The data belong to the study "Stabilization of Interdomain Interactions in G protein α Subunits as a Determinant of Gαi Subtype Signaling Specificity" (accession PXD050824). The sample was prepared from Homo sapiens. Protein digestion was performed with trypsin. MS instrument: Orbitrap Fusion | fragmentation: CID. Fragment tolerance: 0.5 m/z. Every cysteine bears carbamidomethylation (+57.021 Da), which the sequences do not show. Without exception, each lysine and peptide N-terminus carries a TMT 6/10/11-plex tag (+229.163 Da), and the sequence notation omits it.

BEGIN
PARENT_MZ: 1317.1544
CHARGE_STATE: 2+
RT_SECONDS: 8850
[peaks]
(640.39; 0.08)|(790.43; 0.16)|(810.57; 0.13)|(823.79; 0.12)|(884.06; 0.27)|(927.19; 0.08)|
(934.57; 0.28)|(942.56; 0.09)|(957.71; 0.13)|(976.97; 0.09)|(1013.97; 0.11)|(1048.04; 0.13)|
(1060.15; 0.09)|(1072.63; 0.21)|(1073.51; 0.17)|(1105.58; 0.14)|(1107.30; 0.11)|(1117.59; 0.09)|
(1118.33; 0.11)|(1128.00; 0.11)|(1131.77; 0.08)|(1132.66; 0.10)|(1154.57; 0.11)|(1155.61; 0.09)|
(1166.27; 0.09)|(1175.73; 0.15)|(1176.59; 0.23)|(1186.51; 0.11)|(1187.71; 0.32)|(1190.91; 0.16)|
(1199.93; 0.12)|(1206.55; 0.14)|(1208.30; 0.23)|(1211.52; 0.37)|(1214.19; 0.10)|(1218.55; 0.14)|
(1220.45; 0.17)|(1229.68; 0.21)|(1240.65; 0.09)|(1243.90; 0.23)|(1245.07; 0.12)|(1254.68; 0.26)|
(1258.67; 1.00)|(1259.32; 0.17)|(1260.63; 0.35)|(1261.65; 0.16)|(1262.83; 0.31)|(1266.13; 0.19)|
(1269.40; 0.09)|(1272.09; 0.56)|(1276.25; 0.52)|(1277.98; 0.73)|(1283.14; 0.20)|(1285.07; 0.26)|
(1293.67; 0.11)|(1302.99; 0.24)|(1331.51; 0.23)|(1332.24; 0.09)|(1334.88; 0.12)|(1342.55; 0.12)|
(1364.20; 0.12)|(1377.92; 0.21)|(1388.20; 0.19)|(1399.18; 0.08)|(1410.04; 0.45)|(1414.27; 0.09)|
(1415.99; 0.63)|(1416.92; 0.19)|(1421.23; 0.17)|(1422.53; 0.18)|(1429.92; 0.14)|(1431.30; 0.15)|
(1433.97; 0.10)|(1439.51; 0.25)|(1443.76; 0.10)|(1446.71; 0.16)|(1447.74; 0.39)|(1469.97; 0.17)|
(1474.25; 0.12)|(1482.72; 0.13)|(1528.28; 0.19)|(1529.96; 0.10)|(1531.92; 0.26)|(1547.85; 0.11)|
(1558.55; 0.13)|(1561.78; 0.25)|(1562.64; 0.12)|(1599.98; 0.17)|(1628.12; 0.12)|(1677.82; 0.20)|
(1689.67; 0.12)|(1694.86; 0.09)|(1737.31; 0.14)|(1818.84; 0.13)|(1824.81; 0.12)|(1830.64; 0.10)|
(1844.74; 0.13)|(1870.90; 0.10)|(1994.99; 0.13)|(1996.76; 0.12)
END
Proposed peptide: TPLVAVFDDLDIEADEEDELR (very likely, 90%)
Monoisotopic mass: 2632.2959 Da
Mass error: -0.6 ppm
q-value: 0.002
Protein match: Ubiquitin carboxyl-terminal hydrolase 33 (USP33, Q8TEY7)
Species: Homo sapiens
Order not shown by the fragments: T1-V4, A5-V6, L10-D11, E13-D15, E16-R21
Fragment assignments: 790.43: y6, 1105.58: y9, 1218.55: y10, 1446.71: y12, 1561.78: y13, 640.39: b4, 810.57: b6, 957.71: b7, 1072.63: b8, 1187.71: b9, 1415.99: b11, 1073.51: b8 iso1, 1416.92: b11 iso1, 1562.64: y13 iso1